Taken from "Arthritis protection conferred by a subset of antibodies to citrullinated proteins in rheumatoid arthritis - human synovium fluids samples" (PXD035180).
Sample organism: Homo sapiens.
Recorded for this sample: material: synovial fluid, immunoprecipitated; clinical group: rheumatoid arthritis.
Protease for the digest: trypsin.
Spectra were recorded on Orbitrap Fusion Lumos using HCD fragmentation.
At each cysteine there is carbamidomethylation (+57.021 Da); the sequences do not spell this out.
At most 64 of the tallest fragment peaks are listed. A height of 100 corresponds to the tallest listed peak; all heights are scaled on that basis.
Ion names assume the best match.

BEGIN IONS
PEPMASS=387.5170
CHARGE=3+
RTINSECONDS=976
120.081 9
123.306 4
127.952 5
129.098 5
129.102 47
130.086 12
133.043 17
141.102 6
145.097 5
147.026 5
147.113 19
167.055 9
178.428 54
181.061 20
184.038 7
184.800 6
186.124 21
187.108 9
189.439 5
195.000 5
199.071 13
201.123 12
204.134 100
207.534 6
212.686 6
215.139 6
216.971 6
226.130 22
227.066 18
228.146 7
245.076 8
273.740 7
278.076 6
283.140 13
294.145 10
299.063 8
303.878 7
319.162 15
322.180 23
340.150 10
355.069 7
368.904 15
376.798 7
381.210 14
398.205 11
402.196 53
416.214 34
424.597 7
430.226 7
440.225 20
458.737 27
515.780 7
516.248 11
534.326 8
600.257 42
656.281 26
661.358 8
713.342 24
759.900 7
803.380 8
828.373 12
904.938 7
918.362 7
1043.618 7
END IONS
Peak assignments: {"147.113": "y1", "204.134": "y2", "319.162": "y3", "416.214": "y4", "322.180": "y6 2+", "803.380": "y7", "402.196": "y7 2+", "458.737": "y8 2+", "516.248": "y9 2+", "245.076": "b2", "129.102": "y1-H2O", "130.086": "y1-NH3", "186.124": "y2-H2O", "187.108": "y2-NH3", "398.205": "y4-H2O", "227.066": "b2-H2O", "340.150": "b3-H2O", "656.281": "b5-H2O", "228.146": "internal RA", "430.226": "internal LCR", "440.225": "internal RAPD", "133.043": "immonium C(cam)"}
Assignment: EDLCRAPDGK - 0.99
Modifications: only the fixed ones | Molecular formula: C46H77N15O18S | Matched intensity: 53% | Bond coverage: 8 of 9 | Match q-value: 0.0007 | Protein match: Complement C1q subcomponent subunit A (C1QA, P02745) | Location: 23-32 | Species: Homo sapiens | Neutral mass: 1159.529 Da | Peptide ends: one end was not made by the enzyme